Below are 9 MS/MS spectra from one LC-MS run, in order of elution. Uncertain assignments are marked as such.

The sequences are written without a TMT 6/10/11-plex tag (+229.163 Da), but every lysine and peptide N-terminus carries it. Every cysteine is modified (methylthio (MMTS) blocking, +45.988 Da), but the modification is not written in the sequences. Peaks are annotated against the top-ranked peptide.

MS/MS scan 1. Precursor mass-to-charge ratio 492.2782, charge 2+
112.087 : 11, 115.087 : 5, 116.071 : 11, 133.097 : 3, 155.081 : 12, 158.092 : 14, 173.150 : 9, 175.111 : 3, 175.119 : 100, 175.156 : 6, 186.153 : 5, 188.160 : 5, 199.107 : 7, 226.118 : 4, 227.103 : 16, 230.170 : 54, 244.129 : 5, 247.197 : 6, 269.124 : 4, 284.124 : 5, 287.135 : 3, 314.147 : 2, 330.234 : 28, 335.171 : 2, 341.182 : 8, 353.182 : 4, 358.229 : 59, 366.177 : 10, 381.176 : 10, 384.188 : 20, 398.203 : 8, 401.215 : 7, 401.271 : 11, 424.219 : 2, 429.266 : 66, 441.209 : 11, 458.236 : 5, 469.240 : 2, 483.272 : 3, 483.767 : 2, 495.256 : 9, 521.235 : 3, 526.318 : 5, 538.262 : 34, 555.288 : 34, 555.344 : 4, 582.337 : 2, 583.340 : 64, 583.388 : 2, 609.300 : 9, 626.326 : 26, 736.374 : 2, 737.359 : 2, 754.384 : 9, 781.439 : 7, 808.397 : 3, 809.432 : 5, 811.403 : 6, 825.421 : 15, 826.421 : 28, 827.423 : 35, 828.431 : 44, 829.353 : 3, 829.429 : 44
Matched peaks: 175.119 = y1 +R; 401.215 = y3 +PE; 458.236 = y4 +G; 555.288 = y5 +P; 626.326 = y6 +A; 358.229 = b1 +Q; 429.266 = b2 +A; 526.318 = b3 +P; 583.340 = b4 +G; 809.432 = b6 +PE; 158.092 = y1-17; 287.135 = y2-17; 384.188 = y3-17; 441.209 = y4-17; 538.262 = y5-17; 609.300 = y6-17; 330.234 = a1; 401.271 = a2; 555.344 = a4; 781.439 = a6; 483.272 = precursor-18^2; 483.767 = precursor-17^2; 155.081 = PG internal; 199.107 = PE-28 internal; 226.118 = APG internal; 227.103 = PE internal; 284.124 = GPE internal; 381.176 = PGPE internal; 112.087 = imm(R-17); 230.170 = tag ion
Top hit: QAPGPER
P(correct): 95%
Modifications: only the fixed ones; Formula: C39[13C]4H71N12[15N]O13; Bond coverage: 5 of 6

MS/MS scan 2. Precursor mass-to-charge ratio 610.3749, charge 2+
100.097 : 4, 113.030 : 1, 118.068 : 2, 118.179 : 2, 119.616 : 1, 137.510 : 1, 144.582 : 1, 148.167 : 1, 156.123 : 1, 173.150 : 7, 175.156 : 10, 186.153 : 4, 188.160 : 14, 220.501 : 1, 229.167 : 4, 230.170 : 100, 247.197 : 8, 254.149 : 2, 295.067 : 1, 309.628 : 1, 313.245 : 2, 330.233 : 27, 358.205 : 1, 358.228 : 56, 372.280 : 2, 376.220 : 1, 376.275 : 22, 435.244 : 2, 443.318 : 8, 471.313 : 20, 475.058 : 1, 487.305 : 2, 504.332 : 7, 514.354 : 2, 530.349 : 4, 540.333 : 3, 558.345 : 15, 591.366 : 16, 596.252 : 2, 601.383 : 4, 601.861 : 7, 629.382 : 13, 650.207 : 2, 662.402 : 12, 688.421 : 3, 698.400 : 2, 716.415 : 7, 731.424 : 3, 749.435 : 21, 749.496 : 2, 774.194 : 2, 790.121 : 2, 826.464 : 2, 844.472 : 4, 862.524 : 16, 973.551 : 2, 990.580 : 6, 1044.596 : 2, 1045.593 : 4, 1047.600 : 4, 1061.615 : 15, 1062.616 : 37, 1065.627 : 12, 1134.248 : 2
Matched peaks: 376.275 = y1 +K; 504.332 = y2 +Q; 591.366 = y3 +S; 662.402 = y4 +A; 749.435 = y5 +S; 862.524 = y6 +L; 358.228 = b1 +Q; 471.313 = b2 +L; 558.345 = b3 +S; 629.382 = b4 +A; 716.415 = b5 +S; 844.472 = b6 +Q; 487.305 = y2-17; 731.424 = y5-18; 540.333 = b3-18; 698.400 = b5-18; 826.464 = b6-18; 330.233 = a1; 443.318 = a2; 530.349 = a3; 601.383 = a4; 688.421 = a5; 601.861 = precursor-17^2; 230.170 = tag ion
Top hit: QLSASQK
P(correct): 99%
Modifications: only the fixed ones; Formula: C47[13C]8H96N12[15N]2O16; Bond coverage: 6 of 6

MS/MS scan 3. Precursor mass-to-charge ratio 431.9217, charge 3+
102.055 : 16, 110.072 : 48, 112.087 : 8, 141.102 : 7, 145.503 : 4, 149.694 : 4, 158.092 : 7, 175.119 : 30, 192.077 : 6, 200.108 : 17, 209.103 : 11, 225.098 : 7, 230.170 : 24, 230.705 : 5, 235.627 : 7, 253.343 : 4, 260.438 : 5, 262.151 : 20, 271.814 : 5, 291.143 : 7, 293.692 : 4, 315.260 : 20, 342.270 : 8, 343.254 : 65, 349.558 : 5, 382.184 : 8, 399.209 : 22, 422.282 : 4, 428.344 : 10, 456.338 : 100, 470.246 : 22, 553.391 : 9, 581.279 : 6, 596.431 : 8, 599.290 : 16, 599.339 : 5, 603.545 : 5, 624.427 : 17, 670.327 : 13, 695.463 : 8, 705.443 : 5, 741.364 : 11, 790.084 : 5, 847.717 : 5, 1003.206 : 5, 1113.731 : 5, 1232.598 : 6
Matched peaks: 175.119 = y1 +R; 262.151 = y2 +S; 399.209 = y3 +H; 200.108 = y3^2; 470.246 = y4 +A; 235.627 = y4^2; 599.290 = y5 +E; 670.327 = y6 +A; 741.364 = y7 +A; 343.254 = b1 +L; 456.338 = b2 +L; 553.391 = b3 +P; 624.427 = b4 +A; 695.463 = b5 +A; 158.092 = y1-17; 382.184 = y3-17; 581.279 = y5-18; 291.143 = y5-18^2; 315.260 = a1; 428.344 = a2; 596.431 = a4; 209.103 = AH internal; 225.098 = HS internal; 102.055 = imm(E); 110.072 = imm(H); 112.087 = imm(R-17); 230.170 = tag ion
Top hit: LLPAAEAHSR
P(correct): 99%
Modifications: only the fixed ones; Formula: C54[13C]4H97N16[15N]O16; Bond coverage: 9 of 9

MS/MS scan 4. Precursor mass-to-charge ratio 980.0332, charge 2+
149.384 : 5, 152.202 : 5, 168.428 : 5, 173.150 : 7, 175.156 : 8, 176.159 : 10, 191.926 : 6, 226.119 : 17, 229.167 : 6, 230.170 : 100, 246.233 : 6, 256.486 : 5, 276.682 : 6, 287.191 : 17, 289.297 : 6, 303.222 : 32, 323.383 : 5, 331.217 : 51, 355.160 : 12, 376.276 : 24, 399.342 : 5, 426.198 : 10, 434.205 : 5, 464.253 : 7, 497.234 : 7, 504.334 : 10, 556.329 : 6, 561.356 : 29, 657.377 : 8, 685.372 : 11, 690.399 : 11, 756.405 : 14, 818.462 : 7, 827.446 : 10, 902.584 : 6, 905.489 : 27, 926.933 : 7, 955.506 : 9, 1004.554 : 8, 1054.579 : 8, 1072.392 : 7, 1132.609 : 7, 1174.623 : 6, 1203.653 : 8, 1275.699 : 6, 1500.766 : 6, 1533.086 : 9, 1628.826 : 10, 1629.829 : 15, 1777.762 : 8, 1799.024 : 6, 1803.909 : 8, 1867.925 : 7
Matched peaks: 376.276 = y1 +K; 504.334 = y2 +Q; 561.356 = y3 +G; 690.399 = y4 +E; 818.462 = y5 +Q; 905.489 = y6 +S; 1004.554 = y7 +V; 1132.609 = y8 +Q; 1203.653 = y9 +A; 331.217 = b1 +T; 556.329 = b3 +PQ; 685.372 = b4 +E; 756.405 = b5 +A; 827.446 = b6 +A; 955.506 = b7 +Q; 1054.579 = b8 +V; 303.222 = a1; 657.377 = a4; 226.119 = PQ internal; 355.160 = PQE internal; 426.198 = PQEA internal; 497.234 = PQEAA internal; 230.170 = tag ion
Top hit: TPQEAAQVSQEGQK
P(correct): 99%
Modifications: only the fixed ones; Formula: C77[13C]8H141N21[15N]2O29; Bond coverage: 12 of 13

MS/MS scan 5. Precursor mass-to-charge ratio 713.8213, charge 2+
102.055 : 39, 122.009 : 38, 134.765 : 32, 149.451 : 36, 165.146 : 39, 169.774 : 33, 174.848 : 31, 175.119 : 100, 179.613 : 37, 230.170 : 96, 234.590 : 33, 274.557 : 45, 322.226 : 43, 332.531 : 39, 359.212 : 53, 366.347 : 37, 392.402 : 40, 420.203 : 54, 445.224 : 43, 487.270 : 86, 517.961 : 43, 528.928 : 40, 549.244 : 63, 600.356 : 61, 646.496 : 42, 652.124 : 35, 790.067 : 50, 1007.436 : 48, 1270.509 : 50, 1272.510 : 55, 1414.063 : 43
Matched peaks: 175.119 = y1 +R; 420.203 = y3 +NM; 549.244 = y4 +E; 359.212 = b1 +E; 487.270 = b3 +GA; 600.356 = b4 +L; 1007.436 = b7 +CEE; 102.055 = imm(E); 230.170 = tag ion
Top hit: EGALCEENMR
P(correct): 99%
Modifications: only the fixed ones; Formula: C53[13C]4H96N15[15N]O20S3; Bond coverage: 6 of 9

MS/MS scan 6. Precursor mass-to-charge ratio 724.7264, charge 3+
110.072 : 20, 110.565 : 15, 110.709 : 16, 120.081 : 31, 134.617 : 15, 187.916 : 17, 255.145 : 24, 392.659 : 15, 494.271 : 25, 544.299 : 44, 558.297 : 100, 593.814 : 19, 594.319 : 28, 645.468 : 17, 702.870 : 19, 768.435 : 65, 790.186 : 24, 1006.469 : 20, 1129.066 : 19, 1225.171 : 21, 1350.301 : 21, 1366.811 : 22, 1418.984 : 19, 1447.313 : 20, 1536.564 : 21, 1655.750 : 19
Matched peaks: 558.297 = y6; 768.435 = y8 +PL; 494.271 = b6^2; 593.814 = b8^2 +QA; 702.870 = b10^2 +AF; 255.145 = y2-17; 120.081 = imm(F)
Top hit: RLETEEQAAFPLGGATPR
P(correct): 60%

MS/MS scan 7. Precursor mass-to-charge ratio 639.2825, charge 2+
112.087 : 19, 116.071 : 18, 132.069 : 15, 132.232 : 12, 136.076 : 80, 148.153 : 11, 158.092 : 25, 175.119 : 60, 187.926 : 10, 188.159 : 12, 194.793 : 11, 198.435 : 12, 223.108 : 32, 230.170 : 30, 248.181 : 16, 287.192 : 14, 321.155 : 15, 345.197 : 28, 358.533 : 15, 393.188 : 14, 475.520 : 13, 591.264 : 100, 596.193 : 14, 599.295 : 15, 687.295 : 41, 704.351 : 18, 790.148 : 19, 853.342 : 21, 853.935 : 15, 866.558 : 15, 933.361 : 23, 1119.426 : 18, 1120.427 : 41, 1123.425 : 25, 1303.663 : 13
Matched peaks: 175.119 = y1 +R; 687.295 = y5; 933.361 = y7 +MD; 345.197 = b1 +D; 591.264 = b3 +MD; 704.351 = b4 +L; 853.342 = b5 +C; 158.092 = y1-17; 321.155 = y2-17; 112.087 = imm(R-17); 136.076 = imm(Y); 230.170 = tag ion
Top hit: DMDLCSYR
P(correct): 98%
Modifications: only the fixed ones; Formula: C49[13C]4H85N12[15N]O17S3; Bond coverage: 5 of 7

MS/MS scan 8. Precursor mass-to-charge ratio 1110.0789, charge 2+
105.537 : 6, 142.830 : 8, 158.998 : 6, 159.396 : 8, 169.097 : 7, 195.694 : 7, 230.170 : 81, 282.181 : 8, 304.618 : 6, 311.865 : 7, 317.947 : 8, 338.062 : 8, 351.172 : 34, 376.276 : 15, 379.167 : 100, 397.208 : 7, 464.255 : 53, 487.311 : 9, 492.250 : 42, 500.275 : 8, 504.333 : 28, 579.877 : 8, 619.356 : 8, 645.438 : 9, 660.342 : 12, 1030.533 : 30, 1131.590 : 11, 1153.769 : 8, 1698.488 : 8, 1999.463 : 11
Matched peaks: 376.276 = y1 +K; 504.333 = y2 +Q; 619.356 = y3 +D; 1030.533 = y7; 1131.590 = y8 +T; 379.167 = b1 +C; 492.250 = b2 +I; 660.342 = b4 +PA; 487.311 = y2-17; 351.172 = a1; 464.255 = a2; 169.097 = PA internal; 282.181 = IPA internal; 397.208 = PALD internal; 230.170 = tag ion
Top hit: CIPALDSLTPANEDQK
P(correct): 99%
Modifications: only the fixed ones; Formula: C89[13C]8H161N21[15N]2O31S2; Bond coverage: 8 of 15

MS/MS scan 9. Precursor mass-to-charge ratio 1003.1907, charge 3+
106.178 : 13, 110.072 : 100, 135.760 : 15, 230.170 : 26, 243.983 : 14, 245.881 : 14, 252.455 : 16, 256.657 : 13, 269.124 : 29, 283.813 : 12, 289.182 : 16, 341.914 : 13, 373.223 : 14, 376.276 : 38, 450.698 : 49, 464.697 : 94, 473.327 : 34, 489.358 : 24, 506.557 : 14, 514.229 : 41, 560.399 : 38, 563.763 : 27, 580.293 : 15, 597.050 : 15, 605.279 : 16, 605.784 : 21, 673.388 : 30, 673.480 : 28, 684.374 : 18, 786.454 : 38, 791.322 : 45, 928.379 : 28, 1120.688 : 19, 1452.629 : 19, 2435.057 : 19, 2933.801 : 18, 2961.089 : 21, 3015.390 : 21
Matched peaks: 376.276 = y1 +K; 489.358 = y2 +I; 560.399 = y3 +A; 673.480 = y4 +I; 1120.688 = y8; 791.322 = b5; 928.379 = b6 +H; 464.697 = b6^2; 514.229 = b7^2 +V; 563.763 = b8^2 +V; 605.279 = b9-18^2; 269.124 = PGN internal; 110.072 = imm(H); 230.170 = tag ion; 605.784 = b9-18^2 M+1
Top hit: ECPEGHVVTYTPMAPGNYLIAIK
P(correct): 90%
Modifications: only the fixed ones; Formula: C130[13C]8H217N29[15N]2O37S3; Bond coverage: 9 of 22

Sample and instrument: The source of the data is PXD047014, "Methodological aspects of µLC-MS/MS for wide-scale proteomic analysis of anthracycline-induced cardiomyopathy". The biological source of the sample is Oryctolagus cuniculus. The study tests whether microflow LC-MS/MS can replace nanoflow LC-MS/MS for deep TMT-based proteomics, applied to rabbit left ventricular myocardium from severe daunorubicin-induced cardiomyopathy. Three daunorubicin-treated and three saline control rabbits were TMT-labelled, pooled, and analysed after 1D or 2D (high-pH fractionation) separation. Conditions of this sample: strain: New Zealand White; material: left ventricular myocardium; tmt channels: daunorubicin-treated and saline control, 3 animals each. Peptides were generated by digestion with trypsin. How were the spectra acquired? On Q Exactive, using HCD.